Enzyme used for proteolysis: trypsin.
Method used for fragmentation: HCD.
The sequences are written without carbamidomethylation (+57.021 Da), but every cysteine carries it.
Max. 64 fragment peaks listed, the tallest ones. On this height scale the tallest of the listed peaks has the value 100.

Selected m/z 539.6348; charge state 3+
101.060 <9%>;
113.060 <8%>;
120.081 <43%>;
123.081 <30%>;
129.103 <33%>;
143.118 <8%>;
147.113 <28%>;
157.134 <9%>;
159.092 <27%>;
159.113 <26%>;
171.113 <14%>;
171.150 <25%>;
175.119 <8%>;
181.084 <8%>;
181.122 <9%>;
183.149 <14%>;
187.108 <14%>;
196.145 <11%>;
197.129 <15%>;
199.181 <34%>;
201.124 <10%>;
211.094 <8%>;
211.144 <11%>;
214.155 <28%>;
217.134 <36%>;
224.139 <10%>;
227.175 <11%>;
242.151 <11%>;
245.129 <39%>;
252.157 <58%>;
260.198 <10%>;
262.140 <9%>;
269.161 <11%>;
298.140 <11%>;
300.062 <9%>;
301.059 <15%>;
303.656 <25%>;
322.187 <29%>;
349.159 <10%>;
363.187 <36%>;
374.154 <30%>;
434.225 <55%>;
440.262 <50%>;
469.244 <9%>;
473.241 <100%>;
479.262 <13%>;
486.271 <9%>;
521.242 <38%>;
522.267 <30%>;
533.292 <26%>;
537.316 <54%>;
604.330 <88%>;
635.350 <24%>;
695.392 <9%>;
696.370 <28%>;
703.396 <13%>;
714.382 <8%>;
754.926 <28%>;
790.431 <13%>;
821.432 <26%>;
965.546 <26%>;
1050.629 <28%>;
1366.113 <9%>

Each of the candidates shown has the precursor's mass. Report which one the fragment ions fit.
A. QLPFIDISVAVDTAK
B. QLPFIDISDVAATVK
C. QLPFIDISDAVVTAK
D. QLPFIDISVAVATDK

D.

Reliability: 99%
Assigned peaks: y(1) +K = 147.113 | y(2) +D = 262.140 | y(3) +T = 363.187 | y(4) +A = 434.225 | y(5) +V = 533.292 | y(6) +A = 604.330 | y(7) +V = 703.396 | y(8) +S = 790.431 | b(2) +QL = 242.151 | b(4) +PF = 486.271 | b(6) +ID = 714.382 | y(1)-H2O = 129.103 | b(2)-H2O = 224.139 | b(4)-NH3 = 469.244 | b(6)-H2O = 696.370 | a(2) = 214.155 | int PFID = 473.241 | Imm-F = 120.081